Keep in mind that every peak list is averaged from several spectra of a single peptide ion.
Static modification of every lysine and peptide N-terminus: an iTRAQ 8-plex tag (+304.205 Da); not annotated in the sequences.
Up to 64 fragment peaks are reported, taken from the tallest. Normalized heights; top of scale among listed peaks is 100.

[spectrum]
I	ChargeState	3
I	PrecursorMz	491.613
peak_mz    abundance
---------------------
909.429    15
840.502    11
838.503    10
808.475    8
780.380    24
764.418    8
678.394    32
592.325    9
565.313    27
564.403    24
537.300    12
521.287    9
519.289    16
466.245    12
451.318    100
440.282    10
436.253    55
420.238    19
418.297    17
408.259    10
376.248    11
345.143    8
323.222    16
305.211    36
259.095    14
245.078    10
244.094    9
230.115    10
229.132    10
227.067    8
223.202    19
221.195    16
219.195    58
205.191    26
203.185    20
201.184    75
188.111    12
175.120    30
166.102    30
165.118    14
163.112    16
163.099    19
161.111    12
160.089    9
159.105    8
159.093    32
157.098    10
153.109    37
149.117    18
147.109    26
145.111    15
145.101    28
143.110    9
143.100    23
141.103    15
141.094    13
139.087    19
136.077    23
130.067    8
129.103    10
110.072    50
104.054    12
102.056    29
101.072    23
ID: MTQDELK
ID confidence: 99%
Share of listed intensity explained: 28%
Protein's organism: Escherichia coli
Explained peaks:
y1 +K	451.318
y2 +L	564.403
y4 +DE	808.475
y6²⁺ +TQ	519.289
b1 +M	436.253
b2 +T	537.300
b4 +QD	780.380
b5 +E	909.429
a1	408.259
internal TQD	345.143
imm Q	101.072
imm E	102.056
imm M	104.054
cleaved tag	305.211

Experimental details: The sample was prepared from Escherichia coli. Dissociation method: HCD.